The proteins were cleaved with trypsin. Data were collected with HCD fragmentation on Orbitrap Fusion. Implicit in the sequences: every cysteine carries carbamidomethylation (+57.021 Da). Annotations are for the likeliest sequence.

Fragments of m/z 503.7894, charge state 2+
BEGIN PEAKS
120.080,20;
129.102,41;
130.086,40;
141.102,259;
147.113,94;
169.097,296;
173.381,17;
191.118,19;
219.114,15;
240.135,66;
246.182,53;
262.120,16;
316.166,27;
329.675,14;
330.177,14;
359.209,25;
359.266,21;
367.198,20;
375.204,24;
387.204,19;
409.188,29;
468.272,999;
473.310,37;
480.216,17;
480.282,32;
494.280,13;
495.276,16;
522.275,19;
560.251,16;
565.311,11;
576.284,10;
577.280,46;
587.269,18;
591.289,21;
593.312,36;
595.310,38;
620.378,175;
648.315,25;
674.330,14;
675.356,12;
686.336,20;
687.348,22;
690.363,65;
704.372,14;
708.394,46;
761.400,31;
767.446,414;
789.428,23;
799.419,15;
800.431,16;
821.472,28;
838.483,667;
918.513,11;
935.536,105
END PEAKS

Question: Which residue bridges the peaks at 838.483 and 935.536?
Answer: Gap 97.053: proline (P), residue mass 97.053.

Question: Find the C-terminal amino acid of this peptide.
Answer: The residue is lysine (K).

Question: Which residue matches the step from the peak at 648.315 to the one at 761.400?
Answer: Observed 113.085, residue mass 113.084, matched to leucine or isoleucine (L/I).

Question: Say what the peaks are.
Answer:
imm(F)	120.080
y1-H2O	129.102
y1-NH3	130.086
a2	141.102
y1	147.113
b2	169.097
AF-CO internal	191.118
AF internal	219.114
b3	240.135
y2	246.182
FN internal	262.120
PAF internal	316.166
a4	359.209
y3	359.266
FNI internal	375.204
b4	387.204
FFN internal	409.188
y8²⁺	468.272
y4	473.310
p-NH3²⁺	495.276
FFNI internal	522.275
PAFFN internal	577.280
y5	620.378
b6	648.315
PAFFNI internal	690.363
b7	761.400
y6	767.446
y7	838.483
y8-NH3	918.513
y8	935.536

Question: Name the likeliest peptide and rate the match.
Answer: APAFFNIVK (0.99)

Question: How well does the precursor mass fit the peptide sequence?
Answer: Using the theoretical m/z of 503.7897, one obtains an error of -0.5 ppm.